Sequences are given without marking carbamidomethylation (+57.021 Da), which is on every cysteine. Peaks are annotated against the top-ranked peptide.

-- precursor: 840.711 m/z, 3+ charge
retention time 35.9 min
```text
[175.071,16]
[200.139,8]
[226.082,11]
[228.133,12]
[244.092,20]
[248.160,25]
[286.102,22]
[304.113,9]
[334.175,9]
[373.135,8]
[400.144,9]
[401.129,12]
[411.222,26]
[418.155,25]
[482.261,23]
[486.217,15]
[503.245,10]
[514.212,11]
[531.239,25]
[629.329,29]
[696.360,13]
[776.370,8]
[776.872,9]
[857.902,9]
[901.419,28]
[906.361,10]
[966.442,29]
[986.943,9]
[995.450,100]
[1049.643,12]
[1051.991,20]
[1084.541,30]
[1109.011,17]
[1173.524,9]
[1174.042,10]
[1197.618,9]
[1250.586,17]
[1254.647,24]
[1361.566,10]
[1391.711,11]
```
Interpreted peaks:
b2+	175.07
internal NL-CO	200.14
internal EN-H2O	226.08
internal NL	228.13
internal EN	244.09
y2+	248.16
b3-H2O+	286.10
b3+	304.11
b4-H2O+	400.14
b4-NH3+	401.13
y3+	411.22
b4+	418.16
y4+	482.26
a5+	503.25
b5-NH3+	514.21
b5+	531.24
y5+	629.33
y13++	696.36
y14++	776.37
y14++ isotope	776.87
y15++	857.90
y16++	901.42
y18-NH3++	986.94
y18++	995.45
y19++	1051.99
y10+	1084.54
y20++	1109.01
y21++	1173.52
y11+	1197.62
y12+	1254.65
y13+	1391.71
Peptide: SSENLGMSYCHGLGGNQVFAYTK
Reliability: high
Mods: only the fixed ones
Formula: C108H162N30O36S2
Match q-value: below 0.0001
From protein: Polypeptide N-acetylgalactosaminyltransferase (NEZAVI_LOCUS9430, A0A9P0HDS9)
Location: 498-520
Neutral mass: 2519.111 Da
Stretches of unproven order: G6-M7, G14-V18, T22-K23

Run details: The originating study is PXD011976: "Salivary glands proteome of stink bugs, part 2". This sample is of Nezara viridula origin. Salivary gland proteomes of two phytophagous stink bugs, the invasive brown marmorated stink bug and the native southern green stink bug, were characterised by LC-MS/MS to compare salivary protein functions relevant to plant-insect interactions. This part of the dataset holds the southern green stink bug sample. Experimental condition: material: salivary glands; sex and stage: mature female; extract: soluble protein extract, trypsin digest. Enzymatic digestion was performed using trypsin. Spectra from Q Exactive Plus.